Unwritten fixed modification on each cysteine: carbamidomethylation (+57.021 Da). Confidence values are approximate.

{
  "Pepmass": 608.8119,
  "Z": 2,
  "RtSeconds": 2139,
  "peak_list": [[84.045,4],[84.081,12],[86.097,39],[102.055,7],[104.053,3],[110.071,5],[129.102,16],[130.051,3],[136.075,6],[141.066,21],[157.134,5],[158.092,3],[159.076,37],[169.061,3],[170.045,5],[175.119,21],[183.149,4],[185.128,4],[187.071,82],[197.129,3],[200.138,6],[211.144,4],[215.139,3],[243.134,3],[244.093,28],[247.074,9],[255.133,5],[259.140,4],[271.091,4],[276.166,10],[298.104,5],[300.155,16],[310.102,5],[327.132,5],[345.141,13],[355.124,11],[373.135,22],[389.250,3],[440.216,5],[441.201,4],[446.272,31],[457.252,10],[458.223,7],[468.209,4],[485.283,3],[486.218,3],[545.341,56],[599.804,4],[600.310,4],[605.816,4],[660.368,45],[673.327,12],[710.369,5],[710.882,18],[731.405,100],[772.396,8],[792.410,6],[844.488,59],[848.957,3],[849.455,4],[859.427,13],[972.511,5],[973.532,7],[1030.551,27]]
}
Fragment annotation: 731.405 y7, 187.071 b2, 844.488 y8, 545.341 y5, 660.368 y6, 86.097 immonium L/I, 159.076 a2, 446.272 y4, 244.093 b3, 1030.551 y10, 373.135 b4, 175.119 y1, 300.155 GEI internal, 345.141 a4, 355.124 b4-H2O, 276.166 y2, 458.223 a5, 973.532 y9, 102.055 immonium E, 157.134 IA-CO internal, 84.045 immonium E-H2O, 185.128 IA internal, 259.140 y2-NH3, 468.209 b5-H2O, 600.310 parent-H2O++ isotope, 599.804 parent-H2O++, 389.250 y3, 215.139 IT internal, 197.129 IT-H2O internal, 169.061 b2-H2O, 486.218 b5, 158.092 y1-NH3, 243.134 EI internal
Putative peptide: GEGEIADVGITR [high]
Chemical formula: C50H85N15O20
Calculated mass: 1215.6095 Da
Precursor error: -0.2 ppm
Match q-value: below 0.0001
Protein match: Serine/threonine protein phosphatase (FRAAL0280, Q0RTY8)
Organism: Frankia alni
Neutral mass: 1215.609 Da
Residues the ladder does not order: G1-E2

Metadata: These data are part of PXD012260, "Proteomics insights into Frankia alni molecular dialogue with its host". This sample is of Frankia alni ACN14a origin. The protein sample was treated with trypsin for digestion. Mass spectrometer: Q Exactive.